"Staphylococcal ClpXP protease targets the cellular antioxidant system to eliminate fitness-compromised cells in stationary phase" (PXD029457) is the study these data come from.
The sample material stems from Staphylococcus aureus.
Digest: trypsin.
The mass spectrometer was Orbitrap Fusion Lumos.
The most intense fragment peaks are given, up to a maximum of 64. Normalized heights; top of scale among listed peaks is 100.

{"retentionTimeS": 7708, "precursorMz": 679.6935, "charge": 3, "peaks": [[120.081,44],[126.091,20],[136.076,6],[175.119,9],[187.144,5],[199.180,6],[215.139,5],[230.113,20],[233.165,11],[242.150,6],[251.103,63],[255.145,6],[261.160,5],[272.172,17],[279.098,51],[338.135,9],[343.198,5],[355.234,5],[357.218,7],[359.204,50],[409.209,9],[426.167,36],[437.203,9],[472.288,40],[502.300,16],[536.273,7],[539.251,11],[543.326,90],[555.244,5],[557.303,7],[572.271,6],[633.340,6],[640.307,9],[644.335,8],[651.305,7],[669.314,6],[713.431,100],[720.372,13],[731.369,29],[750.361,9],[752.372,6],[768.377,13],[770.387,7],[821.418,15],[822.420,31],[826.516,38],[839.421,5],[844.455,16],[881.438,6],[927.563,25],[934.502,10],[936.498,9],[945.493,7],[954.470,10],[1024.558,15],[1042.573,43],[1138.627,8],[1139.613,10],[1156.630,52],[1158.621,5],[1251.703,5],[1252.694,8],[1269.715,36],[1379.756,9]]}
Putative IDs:
* DYFITQLNDTLK(+42.01)AISPR (confidence 0.90)
PTMs: acetylation on K12 | Elemental formula: C92H145N23O29 | Calculated mass: 2036.0579 Da | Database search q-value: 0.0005 | Neutral mass: 2036.059 Da | Stretches of unproven order: D1-Y2, T5-Q6, N8-D9
Assigned peaks:
175.119: y1
272.172: y2
359.204: y3
472.288: y4
543.326: y5
713.431: y6
357.218: y6^2+
826.516: y7
927.563: y8
1156.630: y10
1269.715: y11
279.098: b2
426.167: b3
539.251: b4
881.438: b7
255.145: y2-17
1138.627: y10-18
1139.613: y10-17
1251.703: y11-18
1252.694: y11-17
1379.756: y12-18
251.103: a2
187.144: internal IT-28
215.139: internal IT
230.113: internal TQ
233.165: internal FI-28
242.150: internal QL
261.160: internal FI
343.198: internal ITQ
355.234: internal LK(+42.01)A
120.081: imm. F
126.091: imm. K(ac)-17
136.076: imm. Y